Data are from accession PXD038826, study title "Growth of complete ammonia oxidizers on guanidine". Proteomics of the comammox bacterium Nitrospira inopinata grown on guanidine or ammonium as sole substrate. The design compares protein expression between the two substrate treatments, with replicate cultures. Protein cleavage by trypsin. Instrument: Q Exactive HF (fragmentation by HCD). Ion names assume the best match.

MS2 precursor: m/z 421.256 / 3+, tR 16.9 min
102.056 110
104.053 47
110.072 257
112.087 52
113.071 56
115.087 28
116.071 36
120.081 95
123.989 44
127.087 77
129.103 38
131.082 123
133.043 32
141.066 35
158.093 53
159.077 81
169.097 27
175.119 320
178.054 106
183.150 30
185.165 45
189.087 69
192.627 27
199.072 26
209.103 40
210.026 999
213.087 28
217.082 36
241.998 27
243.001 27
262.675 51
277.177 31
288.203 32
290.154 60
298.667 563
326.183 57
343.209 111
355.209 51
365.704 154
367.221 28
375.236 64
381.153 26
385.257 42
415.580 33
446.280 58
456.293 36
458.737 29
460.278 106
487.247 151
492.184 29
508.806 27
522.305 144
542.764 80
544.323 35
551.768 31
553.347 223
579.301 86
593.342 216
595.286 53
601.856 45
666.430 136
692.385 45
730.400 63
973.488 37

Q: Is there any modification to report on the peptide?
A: Modifications to report: none.

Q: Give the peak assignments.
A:
ion	m/z
imm(R-NH3)	112.087
y1-NH3	158.093
y1	175.119
b3²⁺	192.627
y5²⁺	277.177
b5-NH3²⁺	290.154
b5²⁺	298.667
y3-NH3	326.183
y3	343.209
b6²⁺	355.209
b3-NH3	367.221
p-NH3³⁺	415.580
y4	456.293
b8²⁺	460.278
b9²⁺	508.806
b10²⁺	544.323
y5	553.347
b5-NH3	579.301
y6	666.430
b6-NH3	692.385

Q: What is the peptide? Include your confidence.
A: RARPDLPLPAR
Confidence: almost certain
Apparently also in the isolation window: ASEGGEHAFSLR, charge 3, m/z 420.87; its peaks: b2 159.077, y2 288.203, y3 375.236, y4 522.305, y5 593.342, y6 730.400, y9 973.488